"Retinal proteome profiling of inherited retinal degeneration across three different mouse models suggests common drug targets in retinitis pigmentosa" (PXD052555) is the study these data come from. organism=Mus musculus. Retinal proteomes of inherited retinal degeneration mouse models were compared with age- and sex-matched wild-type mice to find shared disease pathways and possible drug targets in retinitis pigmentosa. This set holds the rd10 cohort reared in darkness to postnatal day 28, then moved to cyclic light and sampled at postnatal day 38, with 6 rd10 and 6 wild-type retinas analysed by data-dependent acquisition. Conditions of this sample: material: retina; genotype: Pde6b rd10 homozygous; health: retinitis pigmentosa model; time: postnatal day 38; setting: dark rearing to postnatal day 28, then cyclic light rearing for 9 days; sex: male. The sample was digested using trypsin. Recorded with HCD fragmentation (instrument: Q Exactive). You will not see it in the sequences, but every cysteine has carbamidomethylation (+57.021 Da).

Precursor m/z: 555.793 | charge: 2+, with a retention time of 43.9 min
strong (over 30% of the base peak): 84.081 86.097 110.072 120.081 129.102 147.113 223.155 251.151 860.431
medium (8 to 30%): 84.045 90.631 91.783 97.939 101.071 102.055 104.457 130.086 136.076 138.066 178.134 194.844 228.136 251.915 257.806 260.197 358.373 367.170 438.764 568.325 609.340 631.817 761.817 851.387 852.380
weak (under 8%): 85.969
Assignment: HLAVDDAELK
Est. probability: 0.90
Mods: none
Species: Mus musculus
Precursor neutral mass: 1109.571 Da
Residues whose order the peaks leave open: H1-L2, A3-E8
Peak annotations: 147.113 y1 | 260.197 y2 | 860.431 y8 | 251.151 b2 | 851.387 b8 | 129.102 y1-H2O | 130.086 y1-NH3 | 223.155 a2 | 84.045 imm. E-H2O | 84.081 imm. K-NH3 | 86.097 imm. L/I | 102.055 imm. E | 110.072 imm. H